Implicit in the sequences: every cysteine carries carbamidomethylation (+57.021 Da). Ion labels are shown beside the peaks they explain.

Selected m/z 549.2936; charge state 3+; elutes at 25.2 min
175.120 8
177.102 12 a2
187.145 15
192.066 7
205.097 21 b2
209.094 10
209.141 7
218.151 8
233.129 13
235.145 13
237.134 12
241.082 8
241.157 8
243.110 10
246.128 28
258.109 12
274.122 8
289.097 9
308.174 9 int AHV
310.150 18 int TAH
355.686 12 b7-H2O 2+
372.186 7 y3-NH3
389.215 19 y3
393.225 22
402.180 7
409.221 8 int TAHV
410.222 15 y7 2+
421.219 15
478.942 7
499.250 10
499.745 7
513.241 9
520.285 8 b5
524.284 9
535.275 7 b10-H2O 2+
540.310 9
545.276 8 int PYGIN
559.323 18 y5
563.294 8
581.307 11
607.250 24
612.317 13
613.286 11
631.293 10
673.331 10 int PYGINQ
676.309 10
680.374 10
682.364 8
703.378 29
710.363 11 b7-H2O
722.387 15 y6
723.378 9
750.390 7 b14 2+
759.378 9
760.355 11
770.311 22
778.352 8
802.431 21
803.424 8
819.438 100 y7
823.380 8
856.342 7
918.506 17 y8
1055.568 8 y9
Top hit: FGTITAHVPYGINQK (prob. 0.99)
Monoisotopic mass: 1644.8624 Da
Error: -2.1 ppm
Matched intensity: 40%
Cleavages seen: 9 of 14
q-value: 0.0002
Residues whose order the peaks leave open: F1-G2, T3-T5, G11-I12, N13-Q14

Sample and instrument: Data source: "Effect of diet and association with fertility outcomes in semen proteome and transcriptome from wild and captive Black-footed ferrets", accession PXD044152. Source organism: Mustela nigripes. Sample details: material: semen (pooled by diet group); method: C18 nanoLC 60 min, Orbitrap Exploris 480, data-dependent acquisition. Proteolysis was carried out with trypsin.